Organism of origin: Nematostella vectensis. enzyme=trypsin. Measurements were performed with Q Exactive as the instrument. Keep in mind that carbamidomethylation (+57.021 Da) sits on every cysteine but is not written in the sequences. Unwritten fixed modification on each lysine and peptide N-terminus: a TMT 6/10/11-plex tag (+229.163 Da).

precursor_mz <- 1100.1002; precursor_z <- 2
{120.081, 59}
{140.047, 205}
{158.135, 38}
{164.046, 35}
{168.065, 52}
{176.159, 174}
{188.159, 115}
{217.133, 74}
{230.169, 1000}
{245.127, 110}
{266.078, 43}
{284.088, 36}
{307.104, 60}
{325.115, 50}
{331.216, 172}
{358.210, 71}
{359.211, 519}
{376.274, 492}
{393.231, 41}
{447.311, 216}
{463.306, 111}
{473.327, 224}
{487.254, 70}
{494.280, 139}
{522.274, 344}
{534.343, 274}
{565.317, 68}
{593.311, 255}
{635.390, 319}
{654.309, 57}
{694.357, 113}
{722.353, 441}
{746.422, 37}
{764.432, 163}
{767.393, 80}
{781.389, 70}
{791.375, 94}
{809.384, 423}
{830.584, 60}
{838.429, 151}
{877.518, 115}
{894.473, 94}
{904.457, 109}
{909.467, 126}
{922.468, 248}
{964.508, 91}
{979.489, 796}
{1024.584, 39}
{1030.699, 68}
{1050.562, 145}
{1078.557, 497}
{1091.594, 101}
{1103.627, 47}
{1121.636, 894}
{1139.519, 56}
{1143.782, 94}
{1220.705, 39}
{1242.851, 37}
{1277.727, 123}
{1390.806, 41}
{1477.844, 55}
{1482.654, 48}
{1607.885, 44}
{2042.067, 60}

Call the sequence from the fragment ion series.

The neutral mass is 2198.186 Da for the 2+ precursor at m/z 1100.1002.

The y-ion series, read from the C-terminus, with a start of 19.018 (water plus a proton):
y1 376.274: +357.256 = K(+229.16)
y2 447.311: +71.037 = A
y3 534.343: +87.032 = S
y4 635.390: +101.047 = T
y5 764.432: +129.042 = E
y6 877.518: +113.086 = L/I
y7 1024.584: +147.066 = F
y8 1121.636: +97.052 = P
y9 1220.705: +99.069 = V
y10 1277.727: +57.022 = G
y11 1390.806: +113.079 = L/I
y12 1477.844: +87.038 = S
The gap from the last y ion to the whole peptide (MH+) is 721.35, which corresponds to a stretch of undetermined residues

The b series goes from the N-terminus, and its starting value is a proton (1.007):
b1 359.211: +358.204 = E with the terminal +229.16
b2 522.274: +163.063 = Y
b3 593.311: +71.037 = A
b4 722.353: +129.042 = E
b5 809.384: +87.031 = S
b6 922.468: +113.084 = L/I
b7 979.489: +57.021 = G
b8 1078.557: +99.068 = V

Peptide match EYAESLGVPFLETSAK; calc. mass 2198.188 Da. Telling L from I takes more than these masses.

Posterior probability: 99%
Labelled peaks:
ion	m/z
cleaved tag	230.169
y8+	1121.636
b7+	979.489
b1+	359.211
b8+	1078.557
y1+	376.274
b4+	722.353
b5+	809.384
b2+	522.274
y4+	635.390
y3+	534.343
b3+	593.311
b6+	922.468
y2+	447.311
a1+	331.216
y5+	764.432
a8+	1050.562
a2+	494.280
y10+	1277.727
y6+	877.518
a4+	694.357
internal PF	245.127
b6-H2O+	904.457
precursor-NH3++	1091.594
b5-H2O+	791.375
a6+	894.473
internal PF-CO	217.133
internal PFL	358.210
internal PFLE	487.254
a5+	781.389
a3+	565.317
imm. F	120.081
y12+	1477.844
y8-H2O+	1103.627
y11+	1390.806
y7+	1024.584
y9+	1220.705
y5-H2O+	746.422